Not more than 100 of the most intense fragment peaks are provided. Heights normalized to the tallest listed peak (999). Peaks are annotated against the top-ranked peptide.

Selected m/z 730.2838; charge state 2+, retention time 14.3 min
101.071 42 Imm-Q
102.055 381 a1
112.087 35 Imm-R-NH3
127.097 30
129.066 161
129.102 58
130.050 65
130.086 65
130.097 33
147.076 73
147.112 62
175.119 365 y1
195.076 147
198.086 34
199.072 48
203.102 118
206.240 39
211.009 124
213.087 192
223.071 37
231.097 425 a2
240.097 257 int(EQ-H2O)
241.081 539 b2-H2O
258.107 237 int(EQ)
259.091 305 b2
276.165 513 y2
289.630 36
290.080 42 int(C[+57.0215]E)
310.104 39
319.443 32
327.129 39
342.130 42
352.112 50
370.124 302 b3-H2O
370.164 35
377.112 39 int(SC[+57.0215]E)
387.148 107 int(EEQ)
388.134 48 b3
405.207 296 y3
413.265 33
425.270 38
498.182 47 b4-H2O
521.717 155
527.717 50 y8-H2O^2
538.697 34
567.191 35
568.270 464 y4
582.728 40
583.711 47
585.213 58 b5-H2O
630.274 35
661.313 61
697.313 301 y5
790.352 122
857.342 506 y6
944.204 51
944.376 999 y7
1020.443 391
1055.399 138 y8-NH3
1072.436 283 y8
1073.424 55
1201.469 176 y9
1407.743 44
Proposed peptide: EEEQSC[+57.0215]EYETR
Match confidence: 0.99
Other possibilities: n/a
Molecular formula: C57H86N16O27S | Theoretical neutral mass: 1458.5569 Da | Intensity explained: 72% | Backbone bonds with an ion: 9 of 10 | Protein: Zinc finger protein 232 (ZNF232, Q9UNY5) | Organism: Homo sapiens | Residues the ladder does not order: none

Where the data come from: The sample material stems from Homo sapiens. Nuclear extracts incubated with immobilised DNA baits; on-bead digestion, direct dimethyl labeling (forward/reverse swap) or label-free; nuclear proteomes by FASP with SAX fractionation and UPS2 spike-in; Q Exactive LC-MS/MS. Recorded for this sample: strain: K562; treatment: none (nuclear proteome); extract: nuclear extract, FASP digest; method: label-free, SAX fractionation; fraction: SAX pH 3. The digesting enzyme was trypsin. Fragmentation was done with HCD.